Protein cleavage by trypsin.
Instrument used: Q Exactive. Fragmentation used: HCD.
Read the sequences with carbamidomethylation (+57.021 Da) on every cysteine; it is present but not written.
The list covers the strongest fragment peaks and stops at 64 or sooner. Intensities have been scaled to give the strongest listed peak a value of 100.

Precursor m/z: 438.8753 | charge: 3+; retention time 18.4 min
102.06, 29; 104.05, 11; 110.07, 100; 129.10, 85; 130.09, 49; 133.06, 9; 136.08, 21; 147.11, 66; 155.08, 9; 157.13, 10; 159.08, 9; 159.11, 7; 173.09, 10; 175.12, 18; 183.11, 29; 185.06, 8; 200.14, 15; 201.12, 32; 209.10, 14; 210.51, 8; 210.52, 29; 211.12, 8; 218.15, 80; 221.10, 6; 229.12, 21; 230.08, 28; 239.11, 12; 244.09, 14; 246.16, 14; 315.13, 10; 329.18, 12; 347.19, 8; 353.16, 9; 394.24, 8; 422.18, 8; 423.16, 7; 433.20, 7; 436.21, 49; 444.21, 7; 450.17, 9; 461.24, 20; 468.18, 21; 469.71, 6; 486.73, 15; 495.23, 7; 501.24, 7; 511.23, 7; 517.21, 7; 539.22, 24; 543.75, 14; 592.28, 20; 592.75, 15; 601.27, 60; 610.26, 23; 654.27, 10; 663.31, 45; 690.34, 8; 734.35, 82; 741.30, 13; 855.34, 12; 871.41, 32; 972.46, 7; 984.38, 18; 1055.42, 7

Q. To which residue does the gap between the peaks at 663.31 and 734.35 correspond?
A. The residue matching the gap of 71.04 is alanine (A), residue mass 71.04.

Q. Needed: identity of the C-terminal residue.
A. Lysine, i.e. K.

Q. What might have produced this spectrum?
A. LDNTHAAMNEAK [confident, 99%]

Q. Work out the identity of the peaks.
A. 110.07 (imm. H), 129.10 (y1-H2O), 734.35 (y7), 218.15 (y2), 147.11 (y1), 601.27 (y11++), 436.21 (y8++), 130.09 (y1-NH3), 663.31 (y6), 871.41 (y8), 201.12 (a2), 102.06 (imm. E), 230.08 (internal DN), 468.18 (internal DNTH), 229.12 (b2), 592.28 (y5), 461.24 (y4), 200.14 (y2-H2O), 592.75 (y11-NH3++), 486.73 (y9++), 543.75 (y10++), 209.10 (internal HA), 244.09 (internal NE), 239.11 (internal TH), 329.18 (y3-H2O), 104.05 (imm. M), 315.13 (internal NEA), 353.16 (internal NTH), 347.19 (y3), 211.12 (internal TH-CO), 444.21 (b4), 433.20 (precursor-NH3+++), 972.46 (y9), 221.10 (internal TH-H2O)

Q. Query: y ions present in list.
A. y1, y2, y3, y4, y5, y6, y7, y8, y9, y10 and y11.

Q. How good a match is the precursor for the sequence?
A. The error is +0.5 ppm relative to the theoretical m/z of 438.8751.

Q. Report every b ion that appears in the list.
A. b2 and b4.

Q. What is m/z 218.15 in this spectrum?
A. You are looking at y2 at m/z 218.15, which corresponds to the last 2 residues (AK), charge 1+.